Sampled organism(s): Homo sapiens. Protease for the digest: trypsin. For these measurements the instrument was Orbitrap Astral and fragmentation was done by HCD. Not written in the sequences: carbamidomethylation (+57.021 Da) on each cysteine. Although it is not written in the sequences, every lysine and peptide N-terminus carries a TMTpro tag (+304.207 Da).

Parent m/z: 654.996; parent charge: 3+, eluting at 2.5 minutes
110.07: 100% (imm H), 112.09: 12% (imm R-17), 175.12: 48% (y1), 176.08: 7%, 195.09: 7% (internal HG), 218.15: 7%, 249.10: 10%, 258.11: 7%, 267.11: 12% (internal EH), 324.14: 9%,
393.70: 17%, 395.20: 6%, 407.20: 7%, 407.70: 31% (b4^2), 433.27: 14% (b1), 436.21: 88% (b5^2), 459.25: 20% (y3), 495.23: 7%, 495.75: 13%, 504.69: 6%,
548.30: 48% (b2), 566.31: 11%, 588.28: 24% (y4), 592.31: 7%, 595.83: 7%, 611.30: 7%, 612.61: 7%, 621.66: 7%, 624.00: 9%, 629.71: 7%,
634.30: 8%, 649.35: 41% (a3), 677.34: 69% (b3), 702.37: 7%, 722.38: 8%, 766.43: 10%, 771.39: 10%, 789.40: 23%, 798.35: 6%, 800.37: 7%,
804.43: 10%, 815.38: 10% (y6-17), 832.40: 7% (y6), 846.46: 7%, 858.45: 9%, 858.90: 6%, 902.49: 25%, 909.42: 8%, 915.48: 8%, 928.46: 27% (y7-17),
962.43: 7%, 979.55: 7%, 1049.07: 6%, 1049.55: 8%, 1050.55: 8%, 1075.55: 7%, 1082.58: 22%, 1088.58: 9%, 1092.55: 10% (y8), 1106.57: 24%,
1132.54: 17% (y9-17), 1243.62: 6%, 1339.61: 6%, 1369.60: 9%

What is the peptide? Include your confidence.
QDEHGFISR[Deamidated]EFHR, strong, 90%

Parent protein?
Alpha-crystallin B chain (CRYAB, P02511), residues 108 to 120.

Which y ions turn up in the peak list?
y1, y3, y4, y6 and y8.

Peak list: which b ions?
b1, b2, b3, b4 and b5.

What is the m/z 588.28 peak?
m/z 588.28 = y4; the last 4 residues (EFHR), charge 1+.